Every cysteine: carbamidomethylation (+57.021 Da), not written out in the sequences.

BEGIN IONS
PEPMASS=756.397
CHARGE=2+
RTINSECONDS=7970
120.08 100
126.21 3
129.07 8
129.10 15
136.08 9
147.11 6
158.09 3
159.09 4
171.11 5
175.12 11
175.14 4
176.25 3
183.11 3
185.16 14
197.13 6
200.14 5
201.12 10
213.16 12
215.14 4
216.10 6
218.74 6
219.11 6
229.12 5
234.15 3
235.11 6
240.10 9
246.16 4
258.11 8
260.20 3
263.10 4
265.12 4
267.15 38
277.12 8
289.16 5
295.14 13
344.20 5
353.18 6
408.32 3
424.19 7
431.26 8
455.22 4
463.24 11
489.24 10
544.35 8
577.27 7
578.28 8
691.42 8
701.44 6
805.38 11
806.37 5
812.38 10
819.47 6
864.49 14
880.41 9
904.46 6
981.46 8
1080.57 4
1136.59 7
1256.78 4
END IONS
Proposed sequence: LDFGSQYTQLIAR (80%); anything else (20%)
Observed mass: 1510.779 Da
Ion assignments: 120.08 is imm F | 136.08 is imm Y | 158.09 is y1-NH3 | 175.12 is y1 | 201.12 is a2 | 229.12 is b2 | 246.16 is y2 | 701.44 is y6 | 864.49 is y7 | 1136.59 is y10

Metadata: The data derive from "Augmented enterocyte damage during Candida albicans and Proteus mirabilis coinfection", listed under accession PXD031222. The study covers Candida albicans and Proteus mirabilis HI4320. Sample details: strain: HI4320; medium: KBM cell culture medium; treatment: none (unconditioned medium); time: 5 h. The protein sample was treated with trypsin for digestion. Source instrument: Q Exactive HF.